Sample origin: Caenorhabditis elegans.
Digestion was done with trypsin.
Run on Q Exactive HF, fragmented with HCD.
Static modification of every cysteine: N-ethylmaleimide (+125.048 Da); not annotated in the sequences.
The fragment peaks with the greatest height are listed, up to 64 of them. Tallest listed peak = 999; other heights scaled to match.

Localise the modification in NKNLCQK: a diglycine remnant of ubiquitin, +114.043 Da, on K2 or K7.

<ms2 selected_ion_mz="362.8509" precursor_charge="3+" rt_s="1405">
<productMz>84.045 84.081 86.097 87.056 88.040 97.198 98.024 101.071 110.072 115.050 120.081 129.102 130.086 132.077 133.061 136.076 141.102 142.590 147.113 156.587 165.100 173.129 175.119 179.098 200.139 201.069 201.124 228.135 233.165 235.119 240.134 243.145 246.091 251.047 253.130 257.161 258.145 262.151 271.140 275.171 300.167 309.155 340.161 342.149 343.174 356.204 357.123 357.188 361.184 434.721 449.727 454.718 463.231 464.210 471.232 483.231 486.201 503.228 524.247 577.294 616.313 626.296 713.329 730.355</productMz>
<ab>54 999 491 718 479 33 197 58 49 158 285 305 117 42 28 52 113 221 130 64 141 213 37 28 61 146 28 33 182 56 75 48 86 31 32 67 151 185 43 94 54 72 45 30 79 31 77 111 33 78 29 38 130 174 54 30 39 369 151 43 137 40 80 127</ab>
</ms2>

Compatible with y1 at 147.113, y3 at 503.228 and y4 at 616.313: K2. Not compatible: K7. The site turns out to be K2: NK(gg)NLCQK.

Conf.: high, 99%
Peak annotations:
147.11  y1
275.17  y2
503.23  y3
616.31  y4
730.36  y5
357.19  b2
179.10  b2 2+
471.23  b3
129.10  y1-H2O
130.09  y1-NH3
257.16  y2-H2O
258.15  y2-NH3
486.20  y3-NH3
713.33  y5-NH3
340.16  b2-NH3
87.06  a1
84.05  immonium Q-NH3
84.08  immonium K-NH3
86.10  immonium L/I
101.07  immonium Q